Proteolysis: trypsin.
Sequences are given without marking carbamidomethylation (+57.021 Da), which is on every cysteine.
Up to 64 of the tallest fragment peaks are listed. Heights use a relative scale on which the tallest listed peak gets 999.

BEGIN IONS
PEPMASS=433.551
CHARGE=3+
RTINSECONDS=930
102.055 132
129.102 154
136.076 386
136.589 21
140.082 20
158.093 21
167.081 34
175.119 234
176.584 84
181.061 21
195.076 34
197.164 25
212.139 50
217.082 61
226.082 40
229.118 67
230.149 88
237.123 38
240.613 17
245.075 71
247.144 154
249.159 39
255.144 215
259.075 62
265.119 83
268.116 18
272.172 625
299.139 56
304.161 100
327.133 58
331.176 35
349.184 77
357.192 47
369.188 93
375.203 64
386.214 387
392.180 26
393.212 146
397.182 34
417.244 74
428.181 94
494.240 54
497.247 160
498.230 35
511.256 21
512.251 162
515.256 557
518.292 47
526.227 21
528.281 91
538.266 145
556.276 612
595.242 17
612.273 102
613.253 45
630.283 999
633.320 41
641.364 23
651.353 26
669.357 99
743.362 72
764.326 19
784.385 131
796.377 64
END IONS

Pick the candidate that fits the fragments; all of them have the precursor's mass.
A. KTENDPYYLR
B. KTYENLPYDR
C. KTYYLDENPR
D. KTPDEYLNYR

C fits best. Count the b and y ions that match: 3 for A, 3 for B, 12 for C and 2 for D.

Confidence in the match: high, 99%
Assigned peaks: imm E = 102.055; imm Y = 136.076; y2^2 = 136.589; y1-NH3 = 158.093; y1 = 175.119; b2-H2O = 212.139; internal DE-CO = 217.082; internal LD = 229.118; b2 = 230.149; internal TY-CO = 237.123; internal DE = 245.075; y2-NH3 = 255.144; internal TY = 265.119; y2 = 272.172; internal YY-CO = 299.139; internal YY = 327.133; y3-NH3 = 369.188; b3-H2O = 375.203; y3 = 386.214; internal YLD = 392.180; b3 = 393.212; internal TYY = 428.181; y4-H2O = 497.247; y4-NH3 = 498.230; y4 = 515.256; a4 = 528.281; b4-H2O = 538.266; b4 = 556.276; y5-H2O = 612.273; y5-NH3 = 613.253; y5 = 630.283; a5 = 641.364; b5-H2O = 651.353; b5 = 669.357; y6 = 743.362; b6 = 784.385
Likely interfering peptide: EM(ox)VKYDTIER (3+, m/z 433.88): y2 = 304.161; y3 = 417.244; y4 = 518.292; y5 = 633.320; y6 = 796.377